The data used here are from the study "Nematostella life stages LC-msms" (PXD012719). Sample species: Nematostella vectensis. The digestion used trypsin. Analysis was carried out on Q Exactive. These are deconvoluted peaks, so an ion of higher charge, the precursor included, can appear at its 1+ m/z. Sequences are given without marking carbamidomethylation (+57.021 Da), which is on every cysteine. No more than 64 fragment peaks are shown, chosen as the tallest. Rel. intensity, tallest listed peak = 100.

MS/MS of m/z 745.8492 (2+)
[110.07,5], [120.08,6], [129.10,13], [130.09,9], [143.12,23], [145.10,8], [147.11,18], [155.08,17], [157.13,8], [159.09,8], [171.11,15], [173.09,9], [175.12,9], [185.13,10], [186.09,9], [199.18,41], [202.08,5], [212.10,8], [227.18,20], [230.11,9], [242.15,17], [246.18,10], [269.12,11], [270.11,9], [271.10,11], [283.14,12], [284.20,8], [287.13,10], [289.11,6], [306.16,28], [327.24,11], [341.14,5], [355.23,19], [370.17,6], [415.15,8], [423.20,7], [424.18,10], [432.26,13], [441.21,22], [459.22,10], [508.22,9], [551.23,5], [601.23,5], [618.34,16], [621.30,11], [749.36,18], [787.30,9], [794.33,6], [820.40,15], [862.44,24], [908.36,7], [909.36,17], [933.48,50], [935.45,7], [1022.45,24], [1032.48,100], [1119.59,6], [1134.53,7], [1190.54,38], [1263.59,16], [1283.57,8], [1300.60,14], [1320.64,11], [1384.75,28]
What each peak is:
147.11,y1
246.18,y2
432.26,y3
618.34,y4
820.40,y6
1032.48,y8
1190.54,y10
173.09,b2
459.22,b5
129.10,y1-H2O
130.09,y1-NH3
1300.60,y11-H2O
155.08,b2-H2O
283.14,b3-H2O
341.14,b4-NH3
441.21,b5-H2O
145.10,a2
269.12,internal TQG-H2O
287.13,internal TQG
415.15,internal PDSD
601.23,internal PDSDW
787.30,internal PDSDWW
159.09,Imm-W
Possible peptides:
  ATQGTPDSDWWVK [99%]
Elemental formula: C67H95N17O22; Monoisotopic mass: 1489.6838 Da; Error: +0.1 ppm; Share of listed intensity explained: 41%; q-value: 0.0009; Observed mass: 1489.684 Da; Order not shown by the fragments: A1-T2, G4-T5, P6-D7, S8-D9